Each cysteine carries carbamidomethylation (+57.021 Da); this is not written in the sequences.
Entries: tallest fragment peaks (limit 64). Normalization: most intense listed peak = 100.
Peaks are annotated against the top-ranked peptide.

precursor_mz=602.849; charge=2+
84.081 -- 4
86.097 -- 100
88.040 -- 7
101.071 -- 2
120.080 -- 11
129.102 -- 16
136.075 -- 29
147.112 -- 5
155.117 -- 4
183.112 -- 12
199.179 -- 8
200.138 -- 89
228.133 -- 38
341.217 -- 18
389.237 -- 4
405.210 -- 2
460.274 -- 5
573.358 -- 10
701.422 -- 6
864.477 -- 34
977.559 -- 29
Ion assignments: 147.11 is y1 +K, 389.24 is y3 +LE, 460.27 is y4 +A, 573.36 is y5 +L, 701.42 is y6 +Q, 864.48 is y7 +Y, 977.56 is y8 +L, 228.13 is b2 +NL, 341.22 is b3 +L, 129.10 is y1-H2O, 200.14 is a2, 405.21 is internal-LYQ, 84.08 is immonium K-NH3, 86.10 is immonium L/I, 101.07 is immonium Q, 136.08 is immonium Y
What it could be:
- NLLYQLALEK | 50%
- NLLYQIALEK | 50%
These differ only by I and L, which have the same mass.
Precursor neutral mass: 1203.683 Da

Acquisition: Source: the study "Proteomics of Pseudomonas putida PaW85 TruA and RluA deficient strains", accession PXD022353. The sample was taken from Pseudomonas putida KT2440. Experimental condition: strain: PaW85 (KT2440 isogenic); material: whole cells; genotype: rluA deletion; medium: M9 glucose + casamino acids; time: mid-log phase. The peptides come from proteins digested with trypsin. What were the spectra measured on? LTQ Orbitrap XL.